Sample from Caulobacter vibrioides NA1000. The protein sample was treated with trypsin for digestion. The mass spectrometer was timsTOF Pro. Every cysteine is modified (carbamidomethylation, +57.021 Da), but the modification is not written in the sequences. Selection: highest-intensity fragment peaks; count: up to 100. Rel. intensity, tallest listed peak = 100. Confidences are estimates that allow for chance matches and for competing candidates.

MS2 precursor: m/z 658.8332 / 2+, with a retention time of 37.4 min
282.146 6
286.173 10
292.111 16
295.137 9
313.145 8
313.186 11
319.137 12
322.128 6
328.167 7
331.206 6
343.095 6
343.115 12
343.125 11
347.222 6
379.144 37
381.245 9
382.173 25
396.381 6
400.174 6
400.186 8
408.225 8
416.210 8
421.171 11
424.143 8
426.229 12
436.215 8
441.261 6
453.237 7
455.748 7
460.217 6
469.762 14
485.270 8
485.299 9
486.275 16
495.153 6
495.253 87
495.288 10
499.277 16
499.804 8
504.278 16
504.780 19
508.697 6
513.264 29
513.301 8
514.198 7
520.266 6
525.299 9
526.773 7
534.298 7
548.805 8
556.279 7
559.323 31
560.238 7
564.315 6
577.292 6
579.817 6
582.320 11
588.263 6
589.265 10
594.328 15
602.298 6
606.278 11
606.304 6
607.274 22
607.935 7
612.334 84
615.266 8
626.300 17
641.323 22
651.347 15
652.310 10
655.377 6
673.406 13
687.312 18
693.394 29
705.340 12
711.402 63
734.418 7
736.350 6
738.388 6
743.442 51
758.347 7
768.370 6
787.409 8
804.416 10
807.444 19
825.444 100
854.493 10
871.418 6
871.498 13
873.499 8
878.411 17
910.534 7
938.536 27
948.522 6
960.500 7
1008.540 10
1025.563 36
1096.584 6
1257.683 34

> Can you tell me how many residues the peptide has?
13 residues in total.

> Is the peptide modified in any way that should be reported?
None.

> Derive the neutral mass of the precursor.
Multiplying (m/z − 1.00728) by 2 gives a neutral mass of 1315.652 Da.

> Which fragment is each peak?
292.11,y3
379.14,y4
606.28,y6
705.34,y7
804.42,y8
313.15,b3
400.19,b4
513.26,b5
612.33,b6
711.40,b7
825.44,b8
938.54,b9
1025.56,b10
588.26,y6-18
295.14,b3-18
382.17,b4-18
495.25,b5-18
594.33,b6-18
693.39,b7-18
807.44,b8-18
1008.54,b10-17
485.27,a5
910.53,a9
313.19,int. VVN
525.30,int. PQSIV

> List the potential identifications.
SPQSIVVNLSSGE [99%]

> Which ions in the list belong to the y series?
y3, y4, y6, y7 and y8.

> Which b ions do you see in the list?
b3, b4, b5, b6, b7, b8, b9 and b10.

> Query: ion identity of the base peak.
The ion observed at m/z 825.444 is b8. It represents the first 8 residues (SPQSIVVN), charge 1+.

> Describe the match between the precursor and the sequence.
-7.7 ppm, based on a calculated m/z of 658.8383.